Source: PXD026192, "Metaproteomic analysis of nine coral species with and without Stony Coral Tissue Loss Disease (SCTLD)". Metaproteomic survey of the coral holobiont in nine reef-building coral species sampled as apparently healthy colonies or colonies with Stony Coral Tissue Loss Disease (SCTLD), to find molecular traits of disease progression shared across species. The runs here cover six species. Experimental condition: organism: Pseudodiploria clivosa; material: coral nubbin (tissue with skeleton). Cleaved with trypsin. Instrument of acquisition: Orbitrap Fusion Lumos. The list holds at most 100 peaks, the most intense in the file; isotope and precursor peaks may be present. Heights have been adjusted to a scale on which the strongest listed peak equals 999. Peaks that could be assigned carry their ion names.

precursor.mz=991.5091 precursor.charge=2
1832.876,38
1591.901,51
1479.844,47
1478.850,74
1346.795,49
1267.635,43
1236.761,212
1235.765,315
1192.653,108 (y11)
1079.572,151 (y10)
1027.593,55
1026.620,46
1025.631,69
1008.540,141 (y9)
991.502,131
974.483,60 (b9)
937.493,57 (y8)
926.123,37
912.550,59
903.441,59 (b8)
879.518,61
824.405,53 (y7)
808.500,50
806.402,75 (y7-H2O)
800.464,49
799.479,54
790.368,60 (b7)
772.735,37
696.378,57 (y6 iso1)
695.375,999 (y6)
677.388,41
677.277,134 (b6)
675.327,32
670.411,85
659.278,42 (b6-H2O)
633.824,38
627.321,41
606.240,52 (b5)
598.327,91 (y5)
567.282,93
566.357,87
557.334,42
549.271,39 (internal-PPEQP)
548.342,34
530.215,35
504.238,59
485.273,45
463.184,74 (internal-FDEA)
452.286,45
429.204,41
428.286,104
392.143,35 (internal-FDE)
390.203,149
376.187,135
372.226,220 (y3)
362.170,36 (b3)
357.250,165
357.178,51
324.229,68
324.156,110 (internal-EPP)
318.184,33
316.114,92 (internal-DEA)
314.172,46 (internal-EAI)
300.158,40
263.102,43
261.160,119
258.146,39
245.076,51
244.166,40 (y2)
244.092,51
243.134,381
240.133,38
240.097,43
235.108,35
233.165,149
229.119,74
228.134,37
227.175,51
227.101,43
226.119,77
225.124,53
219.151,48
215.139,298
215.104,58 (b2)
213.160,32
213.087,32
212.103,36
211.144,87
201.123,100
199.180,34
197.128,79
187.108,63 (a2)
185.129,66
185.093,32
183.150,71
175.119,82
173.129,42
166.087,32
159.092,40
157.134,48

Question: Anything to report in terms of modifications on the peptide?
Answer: Yes. To be listed: deamidation on N1.

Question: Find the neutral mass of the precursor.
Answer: Applying (m/z − 1.00728) × 2 yields 1981.004 Da.

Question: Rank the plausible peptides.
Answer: N[+0.9840]VFDEAILAALEPPEQPK (99%)

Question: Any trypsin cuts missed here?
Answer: There are none.

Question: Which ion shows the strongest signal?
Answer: For m/z 695.375, the assignment is y6: the last 6 residues (PPEQPK), charge 1+.